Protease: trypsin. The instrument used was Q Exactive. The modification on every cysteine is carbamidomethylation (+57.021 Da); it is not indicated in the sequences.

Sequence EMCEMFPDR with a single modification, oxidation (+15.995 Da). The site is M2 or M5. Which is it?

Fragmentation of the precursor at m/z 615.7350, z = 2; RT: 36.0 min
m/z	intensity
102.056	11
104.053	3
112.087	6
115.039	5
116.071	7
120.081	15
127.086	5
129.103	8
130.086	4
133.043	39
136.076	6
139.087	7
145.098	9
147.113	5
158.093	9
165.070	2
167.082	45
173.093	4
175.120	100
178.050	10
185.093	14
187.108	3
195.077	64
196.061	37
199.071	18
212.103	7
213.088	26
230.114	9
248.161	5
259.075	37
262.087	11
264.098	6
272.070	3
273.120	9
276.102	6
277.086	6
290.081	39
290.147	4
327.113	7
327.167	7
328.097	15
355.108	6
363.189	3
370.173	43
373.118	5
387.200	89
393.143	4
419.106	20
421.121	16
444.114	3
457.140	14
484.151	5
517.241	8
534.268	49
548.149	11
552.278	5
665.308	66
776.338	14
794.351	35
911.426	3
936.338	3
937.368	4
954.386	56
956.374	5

It is M2, and not M5, that fits y5 at 665.308, y6 at 794.351 and y7 at 954.386. It sits on M2: EM[+15.9949]CEMFPDR.

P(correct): 99%
Peak identities: 175.120 (y1), 290.147 (y2), 387.200 (y3), 534.268 (y4), 665.308 (y5), 794.351 (y6), 954.386 (y7), 277.086 (b2), 158.093 (y1-NH3), 273.120 (y2-NH3), 370.173 (y3-NH3), 517.241 (y4-NH3), 776.338 (y6-H2O), 213.088 (b2-CH4SO), 259.075 (b2-H2O), 373.118 (b3-CH4SO), 419.106 (b3-H2O), 548.149 (b4-H2O), 102.056 (a1), 262.087 (internal-CE-CO), 272.070 (internal-CE-H2O), 290.081 (internal-CE), 421.121 (internal-CEM), 104.053 (immonium M), 112.087 (immonium R-NH3), 120.081 (immonium F), 133.043 (immonium C(cam))